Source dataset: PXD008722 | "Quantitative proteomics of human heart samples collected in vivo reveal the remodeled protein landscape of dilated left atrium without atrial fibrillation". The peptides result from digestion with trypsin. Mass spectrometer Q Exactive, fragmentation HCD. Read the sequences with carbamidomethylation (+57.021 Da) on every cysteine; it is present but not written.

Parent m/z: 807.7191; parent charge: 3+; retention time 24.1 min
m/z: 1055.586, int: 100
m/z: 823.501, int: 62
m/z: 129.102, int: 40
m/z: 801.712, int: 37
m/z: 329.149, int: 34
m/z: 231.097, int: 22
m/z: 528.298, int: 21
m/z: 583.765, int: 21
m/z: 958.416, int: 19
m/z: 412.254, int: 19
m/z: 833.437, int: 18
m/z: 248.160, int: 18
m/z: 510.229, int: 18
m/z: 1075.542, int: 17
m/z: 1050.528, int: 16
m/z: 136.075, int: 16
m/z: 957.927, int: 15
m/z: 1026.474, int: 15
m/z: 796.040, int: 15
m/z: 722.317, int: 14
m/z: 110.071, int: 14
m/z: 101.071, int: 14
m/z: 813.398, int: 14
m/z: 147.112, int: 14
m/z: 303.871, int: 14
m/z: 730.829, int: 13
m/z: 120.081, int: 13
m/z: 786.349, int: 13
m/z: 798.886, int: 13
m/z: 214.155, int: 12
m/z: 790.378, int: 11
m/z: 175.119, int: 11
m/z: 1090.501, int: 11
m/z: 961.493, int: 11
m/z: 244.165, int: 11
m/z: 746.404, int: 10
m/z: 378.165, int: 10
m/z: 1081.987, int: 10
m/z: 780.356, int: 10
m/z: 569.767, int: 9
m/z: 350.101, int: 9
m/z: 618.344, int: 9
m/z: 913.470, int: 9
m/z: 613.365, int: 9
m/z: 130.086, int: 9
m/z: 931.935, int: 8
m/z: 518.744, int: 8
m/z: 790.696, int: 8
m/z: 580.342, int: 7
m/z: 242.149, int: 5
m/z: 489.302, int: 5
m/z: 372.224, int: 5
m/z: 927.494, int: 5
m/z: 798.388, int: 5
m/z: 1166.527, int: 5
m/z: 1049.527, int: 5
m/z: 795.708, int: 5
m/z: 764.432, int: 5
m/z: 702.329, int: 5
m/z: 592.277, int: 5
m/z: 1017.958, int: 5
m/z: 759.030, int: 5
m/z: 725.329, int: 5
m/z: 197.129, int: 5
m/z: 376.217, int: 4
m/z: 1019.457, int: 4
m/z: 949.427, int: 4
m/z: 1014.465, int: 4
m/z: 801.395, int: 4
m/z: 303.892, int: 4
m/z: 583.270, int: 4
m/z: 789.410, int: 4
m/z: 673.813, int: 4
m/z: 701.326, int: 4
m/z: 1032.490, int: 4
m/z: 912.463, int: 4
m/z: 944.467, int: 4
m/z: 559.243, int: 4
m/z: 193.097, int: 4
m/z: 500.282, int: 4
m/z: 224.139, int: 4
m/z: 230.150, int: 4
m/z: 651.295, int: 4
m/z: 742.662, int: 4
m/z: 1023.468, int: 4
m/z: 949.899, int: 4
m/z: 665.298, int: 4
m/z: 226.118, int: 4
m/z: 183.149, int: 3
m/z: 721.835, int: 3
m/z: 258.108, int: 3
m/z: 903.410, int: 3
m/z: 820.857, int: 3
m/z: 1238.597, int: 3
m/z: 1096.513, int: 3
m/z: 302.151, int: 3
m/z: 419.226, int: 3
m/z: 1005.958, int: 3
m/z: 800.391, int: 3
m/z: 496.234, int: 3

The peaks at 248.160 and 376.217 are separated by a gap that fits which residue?
The gap is 128.057, which matches glutamine (Q), residue mass 128.059.

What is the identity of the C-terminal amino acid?
It is lysine (K).

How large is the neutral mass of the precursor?
In daltons, 2420.135, from (m/z − 1.00728) × 3.

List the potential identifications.
QLQHDREEFYNQSQELQTK
Certainty: 0.99
Could also be: none found

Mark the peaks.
{"a1": 101.07, "imm(H)": 110.07, "imm(F)": 120.08, "y1-18": 129.10, "y1-17": 130.09, "imm(Y)": 136.08, "y1": 147.11, "a2": 214.16, "b2-18": 224.14, "y2-18": 230.15, "b2": 242.15, "y2": 248.16, "QE internal": 258.11, "y3": 376.22, "y4": 489.30, "b8-17^2+": 510.23, "b8^2+": 518.74, "b9-18^2+": 583.27, "b9-17^2+": 583.77, "b9^2+": 592.28, "y5": 618.34, "b10-17^2+": 665.30, "b10^2+": 673.81, "b11-17^2+": 722.32, "b11^2+": 730.83, "y6": 746.40, "b12-17^2+": 786.35, "prec-18^3+": 801.71, "y7": 833.44, "y8-17": 944.47, "y15-17^2+": 949.43, "b15-17^2+": 958.42, "y8": 961.49, "b16-18^2+": 1014.47, "y16-17^2+": 1017.96, "b8-17": 1019.46, "b16^2+": 1023.47, "y16^2+": 1026.47, "y9": 1075.54, "y17-17^2+": 1081.99, "y17^2+": 1090.50, "b9-17": 1166.53, "y10": 1238.60}

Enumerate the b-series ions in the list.
b2, b8, b9, b10, b11 and b16.